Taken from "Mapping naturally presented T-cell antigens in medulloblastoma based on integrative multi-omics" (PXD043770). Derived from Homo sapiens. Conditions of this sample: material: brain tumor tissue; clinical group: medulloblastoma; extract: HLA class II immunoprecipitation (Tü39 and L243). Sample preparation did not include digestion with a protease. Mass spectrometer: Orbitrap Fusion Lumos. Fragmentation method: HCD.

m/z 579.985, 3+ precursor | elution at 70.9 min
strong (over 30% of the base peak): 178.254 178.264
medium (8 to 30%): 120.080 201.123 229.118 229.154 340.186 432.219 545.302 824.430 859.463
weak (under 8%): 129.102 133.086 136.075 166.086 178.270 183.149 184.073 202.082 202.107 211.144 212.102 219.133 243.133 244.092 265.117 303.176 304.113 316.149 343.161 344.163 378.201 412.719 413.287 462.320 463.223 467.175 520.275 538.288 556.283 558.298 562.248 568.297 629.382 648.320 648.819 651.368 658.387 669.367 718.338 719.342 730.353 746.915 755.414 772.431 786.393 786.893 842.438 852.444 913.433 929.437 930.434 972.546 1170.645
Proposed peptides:
  VEPLEPTLSNIIEQR (secure)
Matched intensity: 29%
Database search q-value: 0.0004
From protein: ATPase GET3 (GET3, O43681)
Observed mass: 1736.933 Da
Stretches of unproven order: V1-E2, P3-E5, P6-T7, Q14-R15
Fragment assignments:
mz,ion
303.176,y2
432.219,y3
545.302,y4
658.387,y5
772.431,y6
859.463,y7
972.546,y8
1170.645,y10
755.414,y13++
229.118,b2
568.297,b5
378.201,y6-NH3++
842.438,y7-NH3
201.123,a2
340.186,int EPL
538.288,int PLEPT
651.368,int PLEPTL